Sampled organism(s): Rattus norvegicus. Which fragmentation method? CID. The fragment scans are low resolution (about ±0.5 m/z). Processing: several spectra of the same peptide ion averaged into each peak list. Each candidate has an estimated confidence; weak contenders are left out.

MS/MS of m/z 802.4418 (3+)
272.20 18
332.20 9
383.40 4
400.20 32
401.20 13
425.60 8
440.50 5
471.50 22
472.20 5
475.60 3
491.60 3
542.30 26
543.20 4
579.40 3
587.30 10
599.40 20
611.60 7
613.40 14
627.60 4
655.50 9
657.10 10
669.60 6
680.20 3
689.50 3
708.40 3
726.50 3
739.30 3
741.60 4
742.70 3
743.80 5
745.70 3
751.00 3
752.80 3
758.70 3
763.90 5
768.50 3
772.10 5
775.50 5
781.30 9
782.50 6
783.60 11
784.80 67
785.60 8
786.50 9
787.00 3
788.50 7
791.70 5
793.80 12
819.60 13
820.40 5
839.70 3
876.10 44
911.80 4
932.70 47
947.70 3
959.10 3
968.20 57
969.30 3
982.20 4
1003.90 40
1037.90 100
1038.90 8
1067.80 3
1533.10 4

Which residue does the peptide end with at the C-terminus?
Arginine (R)

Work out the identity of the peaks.
y2 = 272.20, b3 = 332.20, y3 = 400.20, y4 = 471.50, y5 = 542.30, y5 isotope = 543.20, b12^2 = 613.40, y6 = 655.50, b6 = 657.10, y7 = 768.50, b16^2 = 819.60, y8 = 839.70, b17^2 = 876.10, b18^2 = 932.70, b19-H2O^2 = 959.10, b19^2 = 968.20, b20^2 = 1003.90, y20^2 = 1037.90

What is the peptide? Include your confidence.
1) M[Oxidation]ALPDLSPVVDAIIDALLAAQPR (99%)

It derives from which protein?
11-beta-hydroxysteroid dehydrogenase type 2 (Hsd11b2, P50233), residues 313 to 335.

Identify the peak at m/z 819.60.
The peak at m/z 819.60 is the ion b16^2, which here means the first 16 residues (MALPDLSPVVDAIIDA), charge 2+.

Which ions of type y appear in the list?
y2, y3, y4, y5, y6, y7, y8 and y20.

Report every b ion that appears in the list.
b3, b6, b12, b16, b17, b18, b19 and b20.